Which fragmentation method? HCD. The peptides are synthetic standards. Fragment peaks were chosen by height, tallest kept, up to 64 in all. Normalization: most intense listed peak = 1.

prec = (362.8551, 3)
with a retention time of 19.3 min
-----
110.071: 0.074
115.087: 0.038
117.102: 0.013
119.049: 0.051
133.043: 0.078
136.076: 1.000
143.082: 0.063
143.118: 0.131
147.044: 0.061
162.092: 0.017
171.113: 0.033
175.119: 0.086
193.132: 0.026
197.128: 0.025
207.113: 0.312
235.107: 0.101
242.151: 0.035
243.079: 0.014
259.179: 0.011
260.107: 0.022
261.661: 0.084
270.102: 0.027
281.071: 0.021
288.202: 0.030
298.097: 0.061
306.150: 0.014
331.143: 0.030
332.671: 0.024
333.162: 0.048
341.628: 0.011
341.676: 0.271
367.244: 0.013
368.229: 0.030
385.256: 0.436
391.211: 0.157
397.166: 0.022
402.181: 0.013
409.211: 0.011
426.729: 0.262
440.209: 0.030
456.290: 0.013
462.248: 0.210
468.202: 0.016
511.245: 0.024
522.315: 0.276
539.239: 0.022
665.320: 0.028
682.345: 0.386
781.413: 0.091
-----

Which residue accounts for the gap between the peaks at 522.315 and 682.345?
Observed 160.030, residue mass 160.031, matched to cysteine (C) with carbamidomethylation.

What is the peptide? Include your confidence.
YAAVC[Carbamidomethyl]HPLR
Estimated confidence: 99%
Could also be: none found

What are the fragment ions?
110.071 = immonium H | 115.087 = int AA-CO | 133.043 = immonium C(cam) | 136.076 = immonium Y | 143.082 = int AA | 143.118 = int AV-CO | 171.113 = int AV | 175.119 = y1 | 193.132 = y3++ | 207.113 = a2 | 235.107 = b2 | 242.151 = int AAV | 260.107 = int VC[Carbamidomethyl] | 261.661 = y4++ | 270.102 = int C[Carbamidomethyl]H-CO | 288.202 = y2 | 298.097 = int C[Carbamidomethyl]H | 331.143 = int AVC[Carbamidomethyl] | 333.162 = y5-NH3++ | 341.676 = y5++ | 367.244 = y3-H2O | 368.229 = y3-NH3 | 385.256 = y3 | 391.211 = y6++ | 397.166 = int VC[Carbamidomethyl]H | 402.181 = int AAVC[Carbamidomethyl] | 426.729 = y7++ | 462.248 = y8++ | 468.202 = int AVC[Carbamidomethyl]H | 522.315 = y4 | 665.320 = y5-NH3 | 682.345 = y5 | 781.413 = y6

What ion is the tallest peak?
The signal at m/z 136.076 is annotated immonium Y: the immonium ion of tyrosine.